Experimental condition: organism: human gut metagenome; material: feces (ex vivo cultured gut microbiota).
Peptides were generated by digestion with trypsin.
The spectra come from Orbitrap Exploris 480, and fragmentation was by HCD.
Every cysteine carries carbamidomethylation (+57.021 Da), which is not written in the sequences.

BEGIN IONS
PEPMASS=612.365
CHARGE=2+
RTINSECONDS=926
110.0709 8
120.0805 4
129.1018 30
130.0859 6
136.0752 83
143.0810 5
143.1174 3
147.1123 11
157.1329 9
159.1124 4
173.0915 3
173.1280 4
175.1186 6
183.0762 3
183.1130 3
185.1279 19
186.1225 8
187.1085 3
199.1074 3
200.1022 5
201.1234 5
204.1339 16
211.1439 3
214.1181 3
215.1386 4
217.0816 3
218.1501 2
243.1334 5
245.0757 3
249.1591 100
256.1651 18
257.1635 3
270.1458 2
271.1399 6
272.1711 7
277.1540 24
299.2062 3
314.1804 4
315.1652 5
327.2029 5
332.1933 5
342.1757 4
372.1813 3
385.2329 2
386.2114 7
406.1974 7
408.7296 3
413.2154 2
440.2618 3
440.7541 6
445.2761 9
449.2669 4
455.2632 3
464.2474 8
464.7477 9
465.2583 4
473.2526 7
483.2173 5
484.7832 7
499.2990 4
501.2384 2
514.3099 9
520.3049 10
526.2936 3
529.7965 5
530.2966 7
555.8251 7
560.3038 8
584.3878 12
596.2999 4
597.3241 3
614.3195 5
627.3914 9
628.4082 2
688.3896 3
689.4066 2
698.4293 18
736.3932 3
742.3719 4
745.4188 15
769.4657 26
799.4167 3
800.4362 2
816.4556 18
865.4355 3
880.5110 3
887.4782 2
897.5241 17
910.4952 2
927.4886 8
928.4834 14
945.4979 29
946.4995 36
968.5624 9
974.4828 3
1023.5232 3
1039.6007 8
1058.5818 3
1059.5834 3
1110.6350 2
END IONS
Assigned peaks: [(175.1186, "y1"), (272.1711, "y2"), (386.2114, "y3"), (514.3099, "y4"), (627.3914, "y5"), (698.4293, "y6"), (769.4657, "y7"), (385.2329, "y7++"), (897.5241, "y8"), (449.2669, "y8++"), (968.5624, "y9"), (484.7832, "y9++"), (1039.6007, "y10"), (520.3049, "y10++"), (1110.6350, "y11"), (555.8251, "y11++"), (185.1279, "b2"), (256.1651, "b3"), (327.2029, "b4"), (455.2632, "b5"), (526.2936, "b6"), (880.5110, "y8-NH3"), (440.7541, "y8-NH3++"), (157.1329, "a2"), (299.2062, "a4"), (214.1181, "internal-AAA"), (271.1399, "internal-AAQ"), (342.1757, "internal-AAAQ")]
Matches:
1. LAAAQAAIKNPR [very high]
Monoisotopic mass: 1222.7146 Da | Intensity explained: 26% | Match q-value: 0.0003